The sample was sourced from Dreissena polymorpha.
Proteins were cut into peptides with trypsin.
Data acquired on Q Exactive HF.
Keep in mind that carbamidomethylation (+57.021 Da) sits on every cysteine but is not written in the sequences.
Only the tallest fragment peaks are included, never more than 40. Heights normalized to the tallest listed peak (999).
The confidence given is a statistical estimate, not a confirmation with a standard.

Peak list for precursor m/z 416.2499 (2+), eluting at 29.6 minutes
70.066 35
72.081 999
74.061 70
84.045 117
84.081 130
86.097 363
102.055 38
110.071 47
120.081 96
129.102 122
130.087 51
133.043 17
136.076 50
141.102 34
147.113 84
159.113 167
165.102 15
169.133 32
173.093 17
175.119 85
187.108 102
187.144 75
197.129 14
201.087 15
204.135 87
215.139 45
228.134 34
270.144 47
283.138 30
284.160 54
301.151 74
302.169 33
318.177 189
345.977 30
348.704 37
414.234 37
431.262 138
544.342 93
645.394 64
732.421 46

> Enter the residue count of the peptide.
Residue count: 8.

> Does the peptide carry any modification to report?
Modifications to report: none.

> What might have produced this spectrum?
VSTLINGK [0.99]

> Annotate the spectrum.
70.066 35 ?
72.081 999 immonium V
74.061 70 immonium T
84.045 117 ?
84.081 130 immonium K-NH3
86.097 363 immonium L/I
102.055 38 ?
110.071 47 ?
120.081 96 ?
129.102 122 y1-H2O
130.087 51 y1-NH3
133.043 17 ?
136.076 50 ?
141.102 34 ?
147.113 84 y1
159.113 167 a2
165.102 15 ?
169.133 32 ?
173.093 17 ?
175.119 85 ?
187.108 102 b2
187.144 75 int(TL-CO)
197.129 14 int(TL-H2O)
201.087 15 ?
204.135 87 y2
215.139 45 int(TL)
228.134 34 int(IN)
270.144 47 b3-H2O
283.138 30 ?
284.160 54 int(STL-H2O)
301.151 74 y3-NH3
302.169 33 int(STL)
318.177 189 y3
345.977 30 ?
348.704 37 ?
414.234 37 y4-NH3
431.262 138 y4
544.342 93 y5
645.394 64 y6
732.421 46 y7

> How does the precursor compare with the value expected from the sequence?
With a calculated m/z of 416.2504, the error comes to -1.1 ppm.

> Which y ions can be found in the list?
y1, y2, y3, y4, y5, y6 and y7.

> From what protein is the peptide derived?
Alanine--tRNA ligase (DPMN_169393, A0A9D4DV47), residues 764 to 771.

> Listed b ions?
b2.